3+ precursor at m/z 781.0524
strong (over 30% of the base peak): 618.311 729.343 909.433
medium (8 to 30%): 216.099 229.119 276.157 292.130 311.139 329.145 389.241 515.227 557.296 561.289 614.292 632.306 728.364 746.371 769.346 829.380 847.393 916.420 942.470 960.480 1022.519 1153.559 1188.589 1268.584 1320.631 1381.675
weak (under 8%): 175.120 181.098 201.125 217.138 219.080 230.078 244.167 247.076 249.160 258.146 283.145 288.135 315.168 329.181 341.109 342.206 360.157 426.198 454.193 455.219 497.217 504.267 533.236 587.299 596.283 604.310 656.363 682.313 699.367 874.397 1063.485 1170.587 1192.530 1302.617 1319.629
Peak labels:
276.157,y2 +EK
389.241,y3 +L
504.267,y4 +D
561.289,y5 +G
618.311,y6 +G
746.371,y7 +Q
909.433,y8 +Y
455.219,y8^2
1022.519,y9 +I
1153.559,y10 +M
1268.584,y11 +D
1381.675,y12 +L
533.236,b5
632.306,b6 +V
847.393,b8 +SQ
960.480,b9 +I
1188.589,b11 +LD
1319.629,b12 +M
258.146,y2-H2O
728.364,y7-H2O
729.343,y7-NH3
329.145,b4-H2O
515.227,b5-H2O
614.292,b6-H2O
829.380,b8-H2O
942.470,b9-H2O
1170.587,b11-H2O
1302.617,b12-NH3
604.310,a6
201.125,internal-LD-CO
216.099,internal-SQ
219.080,internal-DM-CO
229.119,internal-LD
230.078,internal-GGD
247.076,internal-DM
288.135,internal-TW
292.130,internal-YQ
315.168,internal-VSQ
329.181,internal-SQI
342.206,internal-ILD
360.157,internal-LDM
1320.631,b12 iso1
Best match: SGTTWVSQILDMIYQGGDLEK
Reliability: very strong, 99%
PTMs: none
Monoisotopic mass: 2340.1308 Da
Precursor error: +2.0 ppm
Share of listed intensity explained: 80%
Cleavages seen: 14 of 20
Precursor neutral mass: 2340.135 Da
Order not shown by the fragments: S1-W5, S7-Q8, E20-K21

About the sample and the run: The sample originates from Homo sapiens. The sample: time: 7 h; method: label-free. Digested with trypsin. Fragment ions were generated by HCD.